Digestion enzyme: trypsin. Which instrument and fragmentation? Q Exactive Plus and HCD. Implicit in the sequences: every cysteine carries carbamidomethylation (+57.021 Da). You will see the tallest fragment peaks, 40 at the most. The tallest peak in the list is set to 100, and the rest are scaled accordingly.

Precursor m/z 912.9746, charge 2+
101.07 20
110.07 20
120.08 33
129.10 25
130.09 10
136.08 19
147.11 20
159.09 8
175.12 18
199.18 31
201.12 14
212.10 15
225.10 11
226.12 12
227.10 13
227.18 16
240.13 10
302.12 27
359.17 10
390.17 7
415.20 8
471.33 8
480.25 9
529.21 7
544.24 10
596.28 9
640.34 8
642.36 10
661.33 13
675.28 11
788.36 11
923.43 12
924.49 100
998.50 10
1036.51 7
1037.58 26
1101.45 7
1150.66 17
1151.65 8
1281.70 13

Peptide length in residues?
Its length is 17 residues.

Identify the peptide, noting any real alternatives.
#1 PGM(+15.99)LEMLLPGQPEAVAR (highly likely, 95%)

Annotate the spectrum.
924.49 [y9]; 199.18 [LL-CO internal]; 302.12 [b3]; 1037.58 [y10]; 101.07 [Q immonium]; 175.12 [y1]; 1150.66 [y11]; 227.18 [LL internal]; 227.10 [PE internal]; 1281.70 [y12]; 226.12 [QP internal]; 788.36 [b7]; 675.28 [b6]; 998.50 [b9]; 642.36 [y6]; 544.24 [b5]; 480.25 [b5-CH4SO]; 415.20 [b4]; 390.17 [M(+15.99)LE internal]